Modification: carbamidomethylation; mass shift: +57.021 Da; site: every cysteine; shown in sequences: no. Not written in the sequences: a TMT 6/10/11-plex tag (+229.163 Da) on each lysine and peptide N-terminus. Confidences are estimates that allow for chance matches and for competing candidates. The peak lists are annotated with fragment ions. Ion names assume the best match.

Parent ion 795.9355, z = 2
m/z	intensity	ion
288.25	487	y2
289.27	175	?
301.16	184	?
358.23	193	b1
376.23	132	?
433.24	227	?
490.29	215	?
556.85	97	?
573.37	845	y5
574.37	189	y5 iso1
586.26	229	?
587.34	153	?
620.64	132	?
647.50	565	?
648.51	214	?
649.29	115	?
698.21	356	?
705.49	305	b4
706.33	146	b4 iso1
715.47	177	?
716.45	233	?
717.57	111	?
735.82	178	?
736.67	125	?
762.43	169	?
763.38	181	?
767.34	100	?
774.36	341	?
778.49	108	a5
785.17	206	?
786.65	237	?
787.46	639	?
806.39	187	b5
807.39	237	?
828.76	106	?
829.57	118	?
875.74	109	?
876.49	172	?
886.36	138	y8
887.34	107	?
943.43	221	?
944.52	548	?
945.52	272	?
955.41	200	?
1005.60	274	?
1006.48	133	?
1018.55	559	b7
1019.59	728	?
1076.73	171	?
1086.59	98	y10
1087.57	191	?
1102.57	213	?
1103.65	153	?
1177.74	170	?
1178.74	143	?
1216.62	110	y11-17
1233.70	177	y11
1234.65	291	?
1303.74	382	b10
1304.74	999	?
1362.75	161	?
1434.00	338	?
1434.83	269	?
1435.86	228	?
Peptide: QFTVTPDGIDLR, probability 0.99
Formula: C68[13C]4H116N17[15N]O22; Theoretical neutral mass: 1589.8616 Da; Explained intensity: 25%; Backbone bonds with an ion: 6 of 11; Organism: Rattus norvegicus; Measured neutral mass: 1589.856 Da; Specificity: one end was not made by the enzyme; Order not fixed by the main ion series: T3-V4, P6-D7, G8-D10, L11-R12

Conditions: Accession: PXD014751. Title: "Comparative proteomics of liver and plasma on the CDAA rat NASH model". In terms of species, the sample is from Rattus norvegicus. Sample details: strain: Han Wistar (RjHan:WI); time: 12 weeks on diet; diet: CDAA and CSAA animals mixed in one TMT plex. Digestion enzyme: trypsin. MS instrument: Orbitrap Fusion Lumos | fragmentation: CID. MS2 resolution: low (0.5 m/z tolerance).